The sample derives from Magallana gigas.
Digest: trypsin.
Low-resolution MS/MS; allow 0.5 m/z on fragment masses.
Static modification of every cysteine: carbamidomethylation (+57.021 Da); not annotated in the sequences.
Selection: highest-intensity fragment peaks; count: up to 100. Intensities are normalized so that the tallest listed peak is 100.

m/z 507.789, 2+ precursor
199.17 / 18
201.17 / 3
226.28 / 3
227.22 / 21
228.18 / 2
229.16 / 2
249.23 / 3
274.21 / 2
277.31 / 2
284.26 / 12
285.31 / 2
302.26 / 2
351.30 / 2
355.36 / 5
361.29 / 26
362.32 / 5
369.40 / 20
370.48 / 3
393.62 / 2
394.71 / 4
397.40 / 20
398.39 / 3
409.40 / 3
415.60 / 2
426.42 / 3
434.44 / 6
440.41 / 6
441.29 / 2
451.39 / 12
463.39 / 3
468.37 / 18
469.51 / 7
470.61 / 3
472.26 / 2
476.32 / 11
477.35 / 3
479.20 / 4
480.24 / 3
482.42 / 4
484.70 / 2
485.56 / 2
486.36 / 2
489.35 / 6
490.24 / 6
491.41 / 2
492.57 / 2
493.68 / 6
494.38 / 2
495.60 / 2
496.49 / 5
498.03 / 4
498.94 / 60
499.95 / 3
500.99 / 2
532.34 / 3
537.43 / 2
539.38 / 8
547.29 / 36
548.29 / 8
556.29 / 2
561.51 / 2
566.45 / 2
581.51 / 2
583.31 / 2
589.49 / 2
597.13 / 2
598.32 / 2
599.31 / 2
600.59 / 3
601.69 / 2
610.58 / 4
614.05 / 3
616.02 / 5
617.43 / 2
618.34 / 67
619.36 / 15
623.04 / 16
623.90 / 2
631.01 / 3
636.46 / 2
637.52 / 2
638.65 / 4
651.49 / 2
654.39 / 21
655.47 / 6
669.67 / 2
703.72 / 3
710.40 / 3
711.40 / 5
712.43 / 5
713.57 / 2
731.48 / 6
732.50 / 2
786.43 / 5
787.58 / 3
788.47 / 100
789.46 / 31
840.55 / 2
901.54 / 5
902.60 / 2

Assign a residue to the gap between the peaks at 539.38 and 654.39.
The residue matching the gap of 115.01 is aspartate (D), residue mass 115.03.

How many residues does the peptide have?
Its length is 9 residues.

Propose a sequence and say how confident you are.
LLGLAADWR, almost certain

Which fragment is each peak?
mz,ion
199.17,a2
227.22,b2
284.26,b3
361.29,y2
362.32,y2 13C
397.40,b4
398.39,b4 13C
451.39,y8++ or b5-NH3
468.37,b5
469.51,b5 13C
476.32,y3
477.35,y3 13C
498.94,p-H2O++
539.38,b6
547.29,y4
548.29,y4 13C
618.34,y5
619.36,y5 13C
636.46,b7-H2O
654.39,b7
655.47,b7 13C
731.48,y6
732.50,y6 13C
788.47,y7
789.46,y7 13C
840.55,b8
901.54,y8
902.60,y8 13C

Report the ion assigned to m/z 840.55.
The m/z 840.55 peak is b8, meaning the first 8 residues (LLGLAADW), charge 1+.